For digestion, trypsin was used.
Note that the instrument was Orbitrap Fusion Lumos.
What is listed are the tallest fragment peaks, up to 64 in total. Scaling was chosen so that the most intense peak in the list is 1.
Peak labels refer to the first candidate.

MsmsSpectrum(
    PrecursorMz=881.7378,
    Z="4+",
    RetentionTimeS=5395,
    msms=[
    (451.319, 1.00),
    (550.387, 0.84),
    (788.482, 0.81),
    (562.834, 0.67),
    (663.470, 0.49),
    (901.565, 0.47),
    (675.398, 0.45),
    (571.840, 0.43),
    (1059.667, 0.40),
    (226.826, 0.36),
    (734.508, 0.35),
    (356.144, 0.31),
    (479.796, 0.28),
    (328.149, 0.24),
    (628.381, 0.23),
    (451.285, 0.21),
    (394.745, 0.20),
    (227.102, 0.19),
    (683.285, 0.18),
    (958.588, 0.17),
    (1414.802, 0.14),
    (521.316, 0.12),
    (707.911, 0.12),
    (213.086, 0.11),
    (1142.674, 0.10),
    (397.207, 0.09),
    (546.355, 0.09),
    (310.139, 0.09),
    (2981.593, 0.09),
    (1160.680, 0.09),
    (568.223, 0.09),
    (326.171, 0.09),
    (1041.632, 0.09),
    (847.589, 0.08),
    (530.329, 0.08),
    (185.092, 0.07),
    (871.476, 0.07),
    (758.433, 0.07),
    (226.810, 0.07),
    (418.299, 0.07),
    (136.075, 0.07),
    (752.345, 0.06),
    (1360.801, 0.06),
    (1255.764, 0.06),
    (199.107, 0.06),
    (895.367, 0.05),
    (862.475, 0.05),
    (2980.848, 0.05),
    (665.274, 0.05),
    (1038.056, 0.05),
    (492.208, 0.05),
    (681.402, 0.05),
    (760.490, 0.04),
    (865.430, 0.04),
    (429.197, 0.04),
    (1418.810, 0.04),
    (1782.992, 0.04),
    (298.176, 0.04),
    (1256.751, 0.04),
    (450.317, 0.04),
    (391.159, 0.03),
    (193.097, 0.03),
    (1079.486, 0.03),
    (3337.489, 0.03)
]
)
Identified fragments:
451.32 → y1+
550.39 → y2+
663.47 → y3+
734.51 → y4+
847.59 → y5+
1059.67 → y7+
1414.80 → y10+
707.91 → y10++
758.43 → y11++
871.48 → y13++
418.30 → b1+
546.36 → b3+
675.40 → b4+
788.48 → b5+
901.57 → b6+
958.59 → b7+
1160.68 → b9+
1360.80 → b11+
1782.99 → b15+
862.48 → y13-H2O++
1041.63 → b8-H2O+
1142.67 → b9-H2O+
1255.76 → b10-H2O+
760.49 → a5+
185.09 → internal-PD-CO
199.11 → internal-TP
213.09 → internal-PD
227.10 → internal-PE
310.14 → internal-TPE-H2O
326.17 → internal-PDL
328.15 → internal-TPE
356.14 → internal-PEE
397.21 → internal-PDLA
429.20 → internal-TTPE
568.22 → internal-PEEPD
683.29 → internal-PETPEE
136.08 → Imm-Y
Assignment: (+304.21)-LGAEIIGTTLSGYTTPETPEEPDLALVK(+304.21), secure, 99%
Theoretical neutral mass: 3522.9206 Da
Share of listed intensity explained: 70%
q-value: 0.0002
Measured neutral mass: 3522.922 Da
Order not fixed by the main ion series: G2-A3, L10-S11, G12-T15, P16-E17, P19-E21, P22-D23